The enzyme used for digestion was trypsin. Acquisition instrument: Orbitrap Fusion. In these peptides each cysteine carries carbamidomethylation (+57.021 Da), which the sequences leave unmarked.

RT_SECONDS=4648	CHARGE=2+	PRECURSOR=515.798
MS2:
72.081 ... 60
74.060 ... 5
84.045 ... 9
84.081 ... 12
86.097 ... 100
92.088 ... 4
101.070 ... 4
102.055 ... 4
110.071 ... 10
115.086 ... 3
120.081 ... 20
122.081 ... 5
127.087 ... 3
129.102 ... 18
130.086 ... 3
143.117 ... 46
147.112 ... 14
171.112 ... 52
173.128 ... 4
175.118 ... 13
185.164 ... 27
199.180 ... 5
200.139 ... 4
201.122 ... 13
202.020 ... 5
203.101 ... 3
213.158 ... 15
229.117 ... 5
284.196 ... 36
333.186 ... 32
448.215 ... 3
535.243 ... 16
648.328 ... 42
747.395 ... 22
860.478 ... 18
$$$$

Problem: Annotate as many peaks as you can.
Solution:
- y1 +R, 175.12
- y3 +GT, 333.19
- y4 +D, 448.22
- y5 +S, 535.24
- y6 +L, 648.33
- y7 +V, 747.40
- y8 +L, 860.48
- b2 +AV, 171.11
- b3 +L, 284.20
- a2, 143.12
- LS-CO internal, 173.13
- VL-CO internal, 185.16
- LS internal, 201.12
- VL internal, 213.16
- V immonium, 72.08
- T immonium, 74.06
- L/I immonium, 86.10

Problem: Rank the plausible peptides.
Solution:
#1 AVLVLSDGTR	very high, 99%

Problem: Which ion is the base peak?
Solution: At m/z 86.097 the ion is L/I immonium, which denotes the immonium ion of leucine or isoleucine.

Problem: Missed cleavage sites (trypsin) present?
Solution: None.